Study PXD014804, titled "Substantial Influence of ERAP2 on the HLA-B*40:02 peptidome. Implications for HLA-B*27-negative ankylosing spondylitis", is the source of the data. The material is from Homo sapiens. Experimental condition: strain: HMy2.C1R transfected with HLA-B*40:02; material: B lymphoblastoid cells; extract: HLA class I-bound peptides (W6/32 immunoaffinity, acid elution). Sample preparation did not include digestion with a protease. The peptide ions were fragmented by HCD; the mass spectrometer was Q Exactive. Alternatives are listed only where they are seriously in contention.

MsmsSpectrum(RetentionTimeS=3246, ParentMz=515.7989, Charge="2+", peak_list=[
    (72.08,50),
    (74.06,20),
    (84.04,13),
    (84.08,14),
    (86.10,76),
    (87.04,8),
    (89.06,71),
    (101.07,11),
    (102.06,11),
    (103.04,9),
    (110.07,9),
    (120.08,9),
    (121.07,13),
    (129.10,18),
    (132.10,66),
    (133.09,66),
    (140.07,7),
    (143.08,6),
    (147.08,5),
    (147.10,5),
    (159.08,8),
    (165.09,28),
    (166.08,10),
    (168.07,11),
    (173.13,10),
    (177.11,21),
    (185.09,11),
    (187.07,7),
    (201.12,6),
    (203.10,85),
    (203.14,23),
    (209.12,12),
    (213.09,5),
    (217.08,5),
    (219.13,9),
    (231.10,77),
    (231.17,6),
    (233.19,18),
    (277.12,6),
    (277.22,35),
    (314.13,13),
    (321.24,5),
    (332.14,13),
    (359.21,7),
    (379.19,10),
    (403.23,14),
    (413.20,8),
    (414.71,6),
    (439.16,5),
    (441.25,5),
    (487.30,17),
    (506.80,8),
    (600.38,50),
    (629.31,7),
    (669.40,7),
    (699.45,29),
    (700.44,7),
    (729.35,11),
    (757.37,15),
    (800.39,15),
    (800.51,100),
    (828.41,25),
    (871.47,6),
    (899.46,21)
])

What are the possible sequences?
TETVLRQAI
P(correct): 0.99

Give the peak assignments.
72.08 [immonium V] | 74.06 [a1] | 84.04 [immonium E-H2O] | 86.10 [immonium L/I] | 101.07 [immonium Q] | 102.06 [immonium E] | 132.10 [y1] | 173.13 [int TV-CO] | 201.12 [int TV] | 203.10 [a2] | 203.14 [y2] | 213.09 [b2-H2O] | 231.10 [b2] | 314.13 [b3-H2O] | 332.14 [b3] | 413.20 [b4-H2O] | 441.25 [b8-H2O²⁺] | 487.30 [y4] | 506.80 [parent-H2O²⁺] | 600.38 [y5] | 699.45 [y6] | 800.51 [y7]

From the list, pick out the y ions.
y1, y2, y4, y5, y6 and y7.

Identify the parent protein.
Elongation factor 2 (EEF2, P13639), residues 139 to 147.